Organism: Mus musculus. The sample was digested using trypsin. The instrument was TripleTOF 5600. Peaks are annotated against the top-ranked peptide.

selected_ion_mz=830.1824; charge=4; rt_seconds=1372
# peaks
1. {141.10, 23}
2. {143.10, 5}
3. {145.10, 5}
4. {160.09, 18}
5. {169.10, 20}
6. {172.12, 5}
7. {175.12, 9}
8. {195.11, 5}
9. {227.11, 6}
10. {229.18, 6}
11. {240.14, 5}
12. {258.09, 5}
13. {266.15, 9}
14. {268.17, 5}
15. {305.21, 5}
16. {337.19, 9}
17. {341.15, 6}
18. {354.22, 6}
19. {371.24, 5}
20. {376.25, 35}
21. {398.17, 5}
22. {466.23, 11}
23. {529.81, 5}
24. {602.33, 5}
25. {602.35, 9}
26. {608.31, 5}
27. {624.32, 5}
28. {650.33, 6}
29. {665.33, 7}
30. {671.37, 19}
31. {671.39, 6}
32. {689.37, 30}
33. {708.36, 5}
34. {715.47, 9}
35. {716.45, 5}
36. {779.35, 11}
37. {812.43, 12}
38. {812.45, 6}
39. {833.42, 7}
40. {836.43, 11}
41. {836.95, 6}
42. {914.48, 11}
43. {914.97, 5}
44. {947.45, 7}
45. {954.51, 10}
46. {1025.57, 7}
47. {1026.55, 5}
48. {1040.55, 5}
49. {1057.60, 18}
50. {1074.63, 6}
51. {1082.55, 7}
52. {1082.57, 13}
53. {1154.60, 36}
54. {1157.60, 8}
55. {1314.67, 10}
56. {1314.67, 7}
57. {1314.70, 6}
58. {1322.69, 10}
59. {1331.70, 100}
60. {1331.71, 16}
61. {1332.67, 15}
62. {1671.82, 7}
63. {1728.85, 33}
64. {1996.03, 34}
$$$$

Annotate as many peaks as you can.
internal PA-CO	141.10
internal PA	169.10
y1	175.12
internal PC[Carbamidomethyl]	258.09
internal PPA	266.15
internal PAV	268.17
whole tag	305.21
internal PPAA	337.19
internal PAGD	341.15
y3-NH3	354.22
y3	371.24
b1	376.25
internal PPAAE	466.23
b3	602.35
b4-H2O	671.37
b4	689.37
y24 3+	812.43
y15 2+	836.43
y17 2+	914.48
b7	954.51
b8	1025.57
y9-NH3	1057.60
y9	1074.63
y21 2+	1082.55
b9	1154.60
y11-NH3	1314.67
b11	1322.69
y11	1331.70
y15	1671.82
y16	1728.85
y19	1996.03

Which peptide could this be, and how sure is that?
[iTRAQ8plex]-APESPPAAEPAPAVGPAGDPC[Carbamidomethyl]PPRQPQPVR
Confidence: 0.90